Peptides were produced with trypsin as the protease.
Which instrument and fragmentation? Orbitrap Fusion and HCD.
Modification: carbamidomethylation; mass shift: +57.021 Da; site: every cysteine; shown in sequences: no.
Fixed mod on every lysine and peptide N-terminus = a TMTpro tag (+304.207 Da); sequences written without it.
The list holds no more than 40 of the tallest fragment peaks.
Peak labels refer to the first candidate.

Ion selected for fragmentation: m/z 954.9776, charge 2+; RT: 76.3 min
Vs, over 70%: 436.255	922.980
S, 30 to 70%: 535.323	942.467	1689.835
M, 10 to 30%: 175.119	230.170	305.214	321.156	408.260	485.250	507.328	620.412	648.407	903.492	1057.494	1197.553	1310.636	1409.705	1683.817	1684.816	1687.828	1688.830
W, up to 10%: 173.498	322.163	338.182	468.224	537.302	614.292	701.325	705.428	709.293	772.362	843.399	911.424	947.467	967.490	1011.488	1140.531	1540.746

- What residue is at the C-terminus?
  It is arginine (R).

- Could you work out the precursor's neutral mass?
  Applying (m/z − 1.00728) × 2 yields 1907.941 Da.

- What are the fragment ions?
  y1 175.119 | y2 338.182 | y3 485.250 | y4 614.292 | y5 701.325 | y6 772.362 | y7 843.399 | y8 942.467 | y9 1057.494 | b1 436.255 | b2 535.323 | b3 648.407 | b4 705.428 | b6 967.490 | y2-NH3 321.156 | y3-NH3 468.224 | y10-CH4SO 1140.531 | y11-CH4SO 1197.553 | y12-CH4SO 1310.636 | y13-CH4SO 1409.705 | b6-CH4SO 903.492 | a1 408.260 | a2 507.328 | a3 620.412 | precursor-CH4SO++ 922.980 | whole tag 305.214

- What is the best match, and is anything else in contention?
  MVIGM[Oxidation]DVAASEFYR
Chance of being right: 99%
Next best: none in contention

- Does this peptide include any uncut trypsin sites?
  Zero.